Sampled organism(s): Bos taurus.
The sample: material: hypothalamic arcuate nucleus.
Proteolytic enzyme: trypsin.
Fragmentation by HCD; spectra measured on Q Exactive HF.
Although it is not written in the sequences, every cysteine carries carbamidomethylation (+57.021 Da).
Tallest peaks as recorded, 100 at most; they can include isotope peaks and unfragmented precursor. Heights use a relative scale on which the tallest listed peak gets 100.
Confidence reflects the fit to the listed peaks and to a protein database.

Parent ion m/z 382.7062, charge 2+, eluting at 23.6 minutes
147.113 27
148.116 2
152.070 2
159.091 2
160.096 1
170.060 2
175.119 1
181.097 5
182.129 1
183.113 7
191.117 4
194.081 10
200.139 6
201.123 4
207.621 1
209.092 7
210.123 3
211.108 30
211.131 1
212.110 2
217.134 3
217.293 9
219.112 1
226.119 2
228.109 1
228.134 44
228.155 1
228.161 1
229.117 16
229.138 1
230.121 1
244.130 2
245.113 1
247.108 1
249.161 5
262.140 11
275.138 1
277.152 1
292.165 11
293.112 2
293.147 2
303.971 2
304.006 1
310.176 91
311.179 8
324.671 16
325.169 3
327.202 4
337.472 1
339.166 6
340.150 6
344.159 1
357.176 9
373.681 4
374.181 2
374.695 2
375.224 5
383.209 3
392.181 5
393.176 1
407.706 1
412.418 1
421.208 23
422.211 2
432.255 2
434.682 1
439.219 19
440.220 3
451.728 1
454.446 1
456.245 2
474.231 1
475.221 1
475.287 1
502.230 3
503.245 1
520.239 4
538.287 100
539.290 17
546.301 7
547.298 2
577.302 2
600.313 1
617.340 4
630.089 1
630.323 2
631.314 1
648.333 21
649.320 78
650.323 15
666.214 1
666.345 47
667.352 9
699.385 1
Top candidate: FANGSIR
Match confidence: probable, 90%
Mods: none
Calculated monoisotopic mass: 763.3977 Da
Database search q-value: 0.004
Source protein: Succinate dehydrogenase [ubiquinone] flavoprotein subunit, mitochondrial (SDHA, P31039)
Residues: 502-508
Taxon: Bos taurus
Observed mass: 763.398 Da
Residues the ladder does not order: G4-I6
Ion assignments:
y5: 546.30
a2: 191.12
y6: 617.34
y4: 432.26
y1: 175.12
y6-NH3: 600.31
b2: 219.11